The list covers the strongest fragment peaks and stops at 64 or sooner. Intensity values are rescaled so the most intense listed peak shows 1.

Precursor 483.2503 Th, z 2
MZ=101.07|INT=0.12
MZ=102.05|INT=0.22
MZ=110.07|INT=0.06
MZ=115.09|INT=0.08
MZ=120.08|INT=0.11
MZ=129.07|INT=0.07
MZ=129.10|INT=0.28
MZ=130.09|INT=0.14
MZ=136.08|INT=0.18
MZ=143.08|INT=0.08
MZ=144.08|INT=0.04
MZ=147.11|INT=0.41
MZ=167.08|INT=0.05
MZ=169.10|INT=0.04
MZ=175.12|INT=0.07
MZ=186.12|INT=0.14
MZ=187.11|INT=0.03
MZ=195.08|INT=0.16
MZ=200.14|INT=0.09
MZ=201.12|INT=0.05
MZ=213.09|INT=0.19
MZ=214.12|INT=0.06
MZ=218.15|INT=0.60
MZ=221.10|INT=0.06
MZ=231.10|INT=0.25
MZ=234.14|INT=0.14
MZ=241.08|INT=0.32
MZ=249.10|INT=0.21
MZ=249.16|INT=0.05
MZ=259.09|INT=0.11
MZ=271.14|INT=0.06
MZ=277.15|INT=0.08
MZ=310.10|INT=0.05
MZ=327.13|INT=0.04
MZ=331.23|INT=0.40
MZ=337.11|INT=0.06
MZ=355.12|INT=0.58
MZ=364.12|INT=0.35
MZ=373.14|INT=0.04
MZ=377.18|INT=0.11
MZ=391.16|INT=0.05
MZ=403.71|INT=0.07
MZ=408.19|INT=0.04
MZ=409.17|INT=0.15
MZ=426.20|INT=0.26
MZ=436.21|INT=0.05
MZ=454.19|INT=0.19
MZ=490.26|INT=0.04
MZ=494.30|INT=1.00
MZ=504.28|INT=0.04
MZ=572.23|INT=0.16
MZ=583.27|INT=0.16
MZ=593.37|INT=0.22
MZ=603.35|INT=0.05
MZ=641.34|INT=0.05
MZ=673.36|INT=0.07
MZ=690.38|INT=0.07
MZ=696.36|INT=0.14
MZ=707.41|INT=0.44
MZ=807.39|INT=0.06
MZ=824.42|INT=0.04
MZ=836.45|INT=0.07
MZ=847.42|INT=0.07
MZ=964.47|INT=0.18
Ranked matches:
  EENVYLAK | 0.99
Monoisotopic mass: 964.4866 Da | Mass error: -0.5 ppm | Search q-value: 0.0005 | Stretches of unproven order: none
Assigned peaks:
y1: 147.11
y2: 218.15
y3: 331.23
y4: 494.30
y5: 593.37
y6: 707.41
y7: 836.45
b2: 259.09
b3: 373.14
y1-H2O: 129.10
y1-NH3: 130.09
y2-H2O: 200.14
y2-NH3: 201.12
y6-NH3: 690.38
b2-H2O: 241.08
b3-H2O: 355.12
b4-H2O: 454.19
a1: 102.05
a2: 231.10
int(NV-CO): 186.12
int(NV): 214.12
int(YL-CO): 249.16
int(YL): 277.15
int(NVY): 377.18
int(NVYL): 490.26
imm(Y): 136.08

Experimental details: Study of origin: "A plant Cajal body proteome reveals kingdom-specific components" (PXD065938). Organism: Nicotiana benthamiana. Experimental condition: material: leaf nuclear fractions and isolated Cajal bodies; extract: fluorescence-activated sorted nuclei and particles, crosslink reversed; method: label-free, Orbitrap Exploris 480, top20 HCD; pooled peak list. The protease here was trypsin. These are deconvoluted peaks, so an ion of higher charge, the precursor included, can appear at its 1+ m/z.